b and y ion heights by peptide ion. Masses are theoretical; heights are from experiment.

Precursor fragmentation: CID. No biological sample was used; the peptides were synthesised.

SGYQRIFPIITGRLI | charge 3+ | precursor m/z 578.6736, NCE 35
201.1472|1[y3++] 245.1860|2[y2] 280.1818|2[y5++] 296.6455|1[b5++] 308.1241|1[b3] 336.7238|11[y6++] 353.1876|2[b6++] 393.2658|1[y7++] 401.2871|3[y3] 426.7218|23[b7++]
436.1827|1[b4] 441.7922|61[y8++] 458.3085|69[y4] 475.2481|30[b8++] 515.3264|26[y9++] 531.7902|86[b9++] 559.3562|66[y5] 588.3322|27[b10++] 592.2838|3[b5] 638.8561|100[b11++]
649.9190|3[y11++] 667.3668|2[b12++] 672.4403|58[y6] 705.3679|14[b6] 713.9483|7[y12++] 745.4174|9[b13++] 785.5244|10[y7] 795.4799|3[y13++] 801.9594|28[b14++] 823.9907|1[y14++]
852.4363|47[b7] 882.5771|34[y8] 949.4890|1[b8] 1029.6455|1[y9] 1062.5731|11[b9] 1175.6571|1[b10]

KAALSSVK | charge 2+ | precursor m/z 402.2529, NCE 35
147.1128|21[y1] 200.1394|7[b2] 236.1499|1[b5++] 246.1812|5[y2] 267.1683|1[y5++] 271.1765|5[b3] 279.6659|2[b6++] 329.2001|6[b7++] 333.2133|4[y3] 338.2054|11[y7++]
384.2605|100[b4] 420.2453|11[y4] 471.2926|6[b5] 533.3293|14[y5] 558.3246|5[b6] 604.3665|47[y6] 657.3930|33[b7] 675.4036|91[y7]

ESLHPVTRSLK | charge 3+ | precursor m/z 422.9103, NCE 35
147.1128|2[y1] 174.1181|1[y3++] 217.0819|1[b2] 234.1161|1[b4++] 252.1686|1[y4++] 260.1969|1[y2] 282.6425|1[b5++] 302.6925|1[y5++] 330.1660|1[b3] 332.1767|1[b6++]
347.2289|1[y3] 352.2267|1[y6++] 400.7531|100[y7++] 460.7511|2[b8++] 467.2249|1[b4] 469.2825|18[y8++] 503.3300|1[y4] 504.2671|1[b9++] 525.8246|9[y9++] 560.8091|15[b10++]
564.2776|1[b5] 569.3406|5[y10++] 604.3777|1[y5] 663.3461|1[b6] 703.4461|1[y6] 800.4988|1[y7] 937.5578|1[y8]

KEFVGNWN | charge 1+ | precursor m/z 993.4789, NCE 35
319.1401|2[y2] 405.2133|2[b3] 433.1830|2[y3] 490.2045|3[y4] 504.2816|19[b4] 561.3031|13[b5] 589.2729|18[y5] 675.3461|19[b6] 736.3413|23[y6] 861.4254|100[b7]
865.3839|11[y7]

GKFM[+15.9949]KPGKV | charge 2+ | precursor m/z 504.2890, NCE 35
186.1237|20[b2] 246.1812|2[y2] 303.2027|1[y3] 333.1921|9[b3] 338.1965|1[y6++] 353.1913|2[b6++] 381.7020|1[b7++] 400.2554|18[y4] 411.7307|11[y7++] 445.7495|100[b8++]
475.7782|4[y8++] 480.2275|4[b4] 528.3504|11[y5] 608.3225|9[b5] 675.3858|15[y6] 705.3752|12[b6] 762.3967|2[b7] 822.4542|42[y7] 890.4917|1[b8] 950.5492|1[y8]

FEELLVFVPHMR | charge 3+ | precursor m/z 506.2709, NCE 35
175.1190|5[y1] 222.1128|5[y3++] 270.6392|28[y4++] 277.1183|42[b2] 306.1594|3[y2] 320.1734|11[y5++] 393.7076|66[y6++] 406.1609|16[b3] 443.2184|41[y3] 443.2418|41[y7++]
499.7838|32[y8++] 519.2449|6[b4] 540.2711|78[y4] 556.3259|32[y9++] 606.3266|1[b10++] 620.8472|100[y10++] 632.3290|25[b5] 639.3395|28[y5] 685.3685|38[y11++] 731.3974|15[b6]
786.4080|36[y6] 878.4658|21[b7] 885.4764|10[y7] 977.5342|3[b8] 998.5604|2[y8]

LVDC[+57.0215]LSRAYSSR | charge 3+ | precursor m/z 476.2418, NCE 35
175.0951|1[y3++] 175.1190|1[y1] 213.1598|6[b2] 256.6268|1[y4++] 262.1510|1[y2] 292.1454|1[y5++] 328.1867|1[b3] 349.1830|2[y3] 370.1959|2[y6++] 413.7119|3[y7++]
422.7209|3[b7++] 470.2540|6[y8++] 488.2173|1[b4] 512.2463|2[y4] 539.7711|1[b9++] 550.2693|3[y9++] 583.2834|6[y5] 583.2872|6[b10++] 601.3014|1[b5] 607.7828|100[y10++]
626.8032|1[b11++] 657.3170|9[y11++] 688.3334|1[b6] 739.3846|1[y6] 915.4717|1[b8] 939.5007|1[y8] 1078.5350|1[b9]

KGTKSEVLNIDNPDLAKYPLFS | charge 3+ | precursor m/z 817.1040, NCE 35
253.1183|8[y2] 287.1714|1[b3] 316.1741|1[b6++] 366.2024|1[y3] 413.2289|2[y7++] 415.2664|2[b4] 422.2504|2[b8++] 463.2551|21[y4] 479.2718|5[b9++] 502.2984|2[b5]
527.2844|5[y9++] 535.8138|10[b10++] 575.8108|23[y10++] 593.3273|20[b11++] 626.3184|17[y5] 631.3409|3[b6] 632.8323|6[y11++] 650.3488|49[b12++] 690.3457|8[y12++] 698.8752|8[b13++]
730.4094|12[b7] 746.8878|5[y13++] 754.4134|25[y6] 756.3887|29[b14++] 803.9092|7[y14++] 825.4505|15[y7] 843.4935|8[b8] 848.4492|34[b16++] 860.4512|3[y15++] 909.9855|1[y16++]
912.4967|29[b17++] 938.5346|12[y8] 957.5364|7[b9] 974.5068|1[y17++] 994.0284|72[b18++] 1018.0228|3[y18++] 1042.5548|5[b19++] 1053.5615|10[y9] 1070.6205|6[b10] 1082.0702|4[y19++]
1099.0968|100[b20++] 1132.5941|4[y20++] 1150.6143|33[y10] 1161.1049|7[y21++] 1172.6310|9[b21++] 1185.6473|12[b11] 1264.6572|9[y11] 1299.6903|13[b12] 1379.6842|7[y12] 1396.7430|1[b13]
1492.7682|1[y13] 1511.7700|1[b14] 1606.8112|1[y14] 1624.8541|1[b15] 1695.8912|1[b16] 1719.8953|1[y15]